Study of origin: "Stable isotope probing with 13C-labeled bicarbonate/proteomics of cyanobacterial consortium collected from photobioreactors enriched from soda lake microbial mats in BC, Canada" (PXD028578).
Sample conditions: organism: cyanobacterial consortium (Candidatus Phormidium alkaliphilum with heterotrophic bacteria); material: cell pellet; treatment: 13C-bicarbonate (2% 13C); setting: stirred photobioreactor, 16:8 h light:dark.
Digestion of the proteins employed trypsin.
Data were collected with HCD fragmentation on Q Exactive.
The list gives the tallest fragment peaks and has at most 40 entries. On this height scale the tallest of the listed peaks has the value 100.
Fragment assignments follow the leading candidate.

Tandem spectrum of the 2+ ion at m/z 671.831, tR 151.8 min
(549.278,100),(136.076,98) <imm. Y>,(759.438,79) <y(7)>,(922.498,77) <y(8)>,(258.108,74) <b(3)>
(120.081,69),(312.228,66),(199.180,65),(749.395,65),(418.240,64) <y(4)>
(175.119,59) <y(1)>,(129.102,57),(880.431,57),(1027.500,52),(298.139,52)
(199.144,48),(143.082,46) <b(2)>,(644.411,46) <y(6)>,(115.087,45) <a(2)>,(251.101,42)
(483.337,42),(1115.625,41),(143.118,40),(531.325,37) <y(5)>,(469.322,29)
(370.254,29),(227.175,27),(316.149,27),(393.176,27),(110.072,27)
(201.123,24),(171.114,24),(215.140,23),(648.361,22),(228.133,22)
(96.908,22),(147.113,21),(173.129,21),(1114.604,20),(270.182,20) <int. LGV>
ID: AADYYDLLGVSR, high, 90%
Modifications: none
Formula: C60H91N15O20
Calculated mass: 1341.6565 Da
Explained intensity: 36%